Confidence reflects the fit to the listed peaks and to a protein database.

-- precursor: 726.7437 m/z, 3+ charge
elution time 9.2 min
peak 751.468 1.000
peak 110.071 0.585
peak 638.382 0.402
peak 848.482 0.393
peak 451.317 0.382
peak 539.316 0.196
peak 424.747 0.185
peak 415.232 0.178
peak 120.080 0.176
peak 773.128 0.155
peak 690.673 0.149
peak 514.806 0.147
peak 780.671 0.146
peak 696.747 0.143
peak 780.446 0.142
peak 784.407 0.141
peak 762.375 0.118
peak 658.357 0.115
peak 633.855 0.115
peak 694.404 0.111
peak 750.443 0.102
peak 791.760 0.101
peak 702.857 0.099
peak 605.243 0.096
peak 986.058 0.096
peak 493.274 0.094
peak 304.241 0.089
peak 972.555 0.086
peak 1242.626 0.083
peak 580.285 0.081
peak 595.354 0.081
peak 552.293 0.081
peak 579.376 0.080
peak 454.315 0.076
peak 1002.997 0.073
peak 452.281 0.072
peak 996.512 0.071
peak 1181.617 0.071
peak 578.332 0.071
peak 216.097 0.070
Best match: [+304.2071]-FSVLPPTFHPGDQK[+304.2071]
Est. probability: 99%
Elemental formula: C90[13C]14H158N20[15N]4O26
Intensity explained: 56%
Source protein: Receptor-type tyrosine-protein phosphatase S (PTPRS, Q13332)
Taxon: Homo sapiens
Observed mass: 2177.209 Da
Residues the ladder does not order: P5-F8, P10-G11
Peak identities:
| m/z | ion |
|---|---|
| 451.317 | y1 |
| 579.376 | y2 |
| 694.404 | y3 |
| 848.482 | y5 |
| 424.747 | y5++ |
| 493.274 | y6++ |
| 452.281 | b1 |
| 539.316 | b2 |
| 638.382 | b3 |
| 751.468 | b4 |
| 580.285 | internal PPTFH |
| 110.071 | imm. H |
| 120.080 | imm. F |

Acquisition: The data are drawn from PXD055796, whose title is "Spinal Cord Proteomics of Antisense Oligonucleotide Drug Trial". The sample is from Homo sapiens. Sample details: run type: fraction series; material: spinal cord tissue; extract: high-pH reversed-phase peptide fraction; fraction: 28. The enzyme used for digestion was trypsin. Spectra were recorded on Orbitrap Astral using HCD fragmentation.